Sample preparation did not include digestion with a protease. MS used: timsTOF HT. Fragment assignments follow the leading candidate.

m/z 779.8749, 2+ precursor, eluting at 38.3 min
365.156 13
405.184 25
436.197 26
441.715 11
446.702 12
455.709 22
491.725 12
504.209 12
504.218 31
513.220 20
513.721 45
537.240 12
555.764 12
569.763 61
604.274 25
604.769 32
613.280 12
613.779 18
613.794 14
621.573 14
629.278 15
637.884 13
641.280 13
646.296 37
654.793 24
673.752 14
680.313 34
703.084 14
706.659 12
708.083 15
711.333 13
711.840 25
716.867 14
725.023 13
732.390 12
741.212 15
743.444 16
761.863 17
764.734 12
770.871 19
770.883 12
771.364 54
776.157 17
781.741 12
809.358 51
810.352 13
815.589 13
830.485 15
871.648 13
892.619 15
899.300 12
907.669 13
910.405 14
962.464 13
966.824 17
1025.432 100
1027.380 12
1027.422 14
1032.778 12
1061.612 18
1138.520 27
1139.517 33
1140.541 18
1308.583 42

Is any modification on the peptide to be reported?
Affirmative: acetylation on the N-terminus.

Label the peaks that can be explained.
365.156 b3 +[+42.0106]-ANH
436.197 b4 +A
680.313 b6 +PF
809.358 b7 +E
405.184 b7 2+
910.405 b8 +T
455.709 b8 2+
1025.432 b9 +D
513.220 b9 2+
1138.520 b10 +I
569.763 b10 2+
613.280 b11 2+ +S
446.702 b8-H2O 2+
504.218 b9-H2O 2+
604.274 b11-H2O 2+
604.769 b11-NH3 2+
1308.583 b12-H2O
654.793 b12-H2O 2+
711.333 b13-H2O 2+
711.840 b13-NH3 2+
770.871 precursor-H2O 2+
771.364 precursor-NH3 2+
1139.517 b10 isotope

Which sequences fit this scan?
[+42.0106]-ANHAPFETDISTLT
Certainty: almost certain

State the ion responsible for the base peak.
m/z 1025.432 is assigned as b9, that is, the first 9 residues (ANHAPFETD), charge 1+.

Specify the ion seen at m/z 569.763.
m/z 569.763 corresponds to b10 2+, i.e. the first 10 residues (ANHAPFETDI), charge 2+.

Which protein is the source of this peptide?
Fructose-1,6-bisphosphatase 1 (Fbp1, Q9QXD6), residues 2 to 15.

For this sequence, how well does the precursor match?
Against the calculated m/z of 779.8728, the error is +2.7 ppm.